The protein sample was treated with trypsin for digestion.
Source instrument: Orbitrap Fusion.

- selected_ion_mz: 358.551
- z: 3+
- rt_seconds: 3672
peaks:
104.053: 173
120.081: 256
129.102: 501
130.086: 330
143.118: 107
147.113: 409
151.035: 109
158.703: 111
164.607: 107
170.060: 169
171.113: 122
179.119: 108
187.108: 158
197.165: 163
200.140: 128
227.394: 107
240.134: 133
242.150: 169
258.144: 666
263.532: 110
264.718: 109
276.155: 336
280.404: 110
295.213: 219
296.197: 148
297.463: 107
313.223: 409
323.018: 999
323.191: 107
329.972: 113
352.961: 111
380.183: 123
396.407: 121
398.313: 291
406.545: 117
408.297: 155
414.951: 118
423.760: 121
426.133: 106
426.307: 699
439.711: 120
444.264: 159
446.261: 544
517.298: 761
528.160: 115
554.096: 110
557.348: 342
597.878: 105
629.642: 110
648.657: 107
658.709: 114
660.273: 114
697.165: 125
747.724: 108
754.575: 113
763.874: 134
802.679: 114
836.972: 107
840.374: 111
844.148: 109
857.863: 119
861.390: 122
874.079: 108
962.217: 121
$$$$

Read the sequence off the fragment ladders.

A neutral mass of 1072.631 Da follows from the precursor at m/z 358.551 with charge 3+.

The y ladder begins at 19.018 (water plus a proton) and is read from the C-terminus:
y1 147.113: +128.095 = K
y2 276.155: +129.042 = E
y4 446.261: +170.106 = possibly A + V, or G + L/I
y5 517.298: +71.037 = A
Spacing between the final y ion and MH+: 556.34 = a gap, left open

b series (read from the N-terminus; start 1.007, a proton):
b2 200.140: +199.133 = possibly A + K
b3 313.223: +113.083 = L/I
b4 426.307: +113.084 = L/I
b5 557.348: +131.041 = M

Together the steps give {199.133}LLMA{170.106}EK, with each open stretch written as its mass. L is written for L/I.

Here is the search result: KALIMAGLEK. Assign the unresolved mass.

Gap 199.133 -> KA (199.132)
Gap 170.106 -> GL (170.106)
Peptide mass: 1072.631 Da (calculated).

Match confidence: confident
Fragment matches: y1 = 147.113 | y2 = 276.155 | y4 = 446.261 | y5 = 517.298 | b2 = 200.140 | b3 = 313.223 | b4 = 426.307 | b5 = 557.348 | y1-H2O = 129.102 | y1-NH3 = 130.086 | y2-H2O = 258.144 | b3-H2O = 295.213 | b3-NH3 = 296.197 | b4-H2O = 408.297 | a4 = 398.313 | int. GL-CO = 143.118 | int. GL = 171.113 | int. AGL = 242.150 | imm(M) = 104.053